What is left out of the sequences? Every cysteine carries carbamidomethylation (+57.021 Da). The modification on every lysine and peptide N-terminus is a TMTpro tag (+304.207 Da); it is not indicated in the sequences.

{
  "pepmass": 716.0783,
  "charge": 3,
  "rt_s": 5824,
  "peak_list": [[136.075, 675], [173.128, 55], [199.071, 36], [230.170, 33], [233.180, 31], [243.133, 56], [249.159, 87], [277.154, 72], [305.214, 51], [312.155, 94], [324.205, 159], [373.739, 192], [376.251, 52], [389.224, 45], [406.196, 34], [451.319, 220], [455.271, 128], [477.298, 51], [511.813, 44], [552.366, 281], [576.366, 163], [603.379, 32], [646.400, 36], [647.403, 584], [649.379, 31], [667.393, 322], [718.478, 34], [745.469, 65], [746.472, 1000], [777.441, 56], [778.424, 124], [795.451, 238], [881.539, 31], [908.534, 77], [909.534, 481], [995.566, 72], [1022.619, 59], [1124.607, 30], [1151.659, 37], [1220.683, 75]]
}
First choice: ATVAVYLESLQDTK (prob. 0.99)
Formula: C84[13C]14H162N18[15N]4O30 | Theoretical neutral mass: 2145.2178 Da | Precursor mass error: -2.2 ppm | Share of listed intensity explained: 85% | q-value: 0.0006 | Source protein: Apolipoprotein B-100 (APOB, P04114) | Protein positions: 2475-2488 | Protein's organism: Homo sapiens | Order not shown by the fragments: none
Interpreted peaks: [(136.075, "imm Y"), (243.133, "LE internal"), (249.159, "YL-CO internal"), (277.154, "YL internal"), (305.214, "intact tag"), (376.251, "b1"), (389.224, "y4-H2O^2+"), (406.196, "YLE internal"), (451.319, "y1"), (477.298, "b2"), (552.366, "y2"), (576.366, "b3"), (647.403, "b4"), (649.379, "y3-H2O"), (667.393, "y3"), (718.478, "a5"), (746.472, "b5"), (777.441, "y4-H2O"), (778.424, "y4-NH3"), (795.451, "y4"), (881.539, "a6"), (908.534, "y5"), (909.534, "b6"), (995.566, "y6"), (1022.619, "b7"), (1124.607, "y7"), (1151.659, "b8"), (1220.683, "b9-H2O")]

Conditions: The sample comes from Homo sapiens. Enzyme used for proteolysis: trypsin. The spectra come from Orbitrap Exploris 480, and fragmentation was by HCD.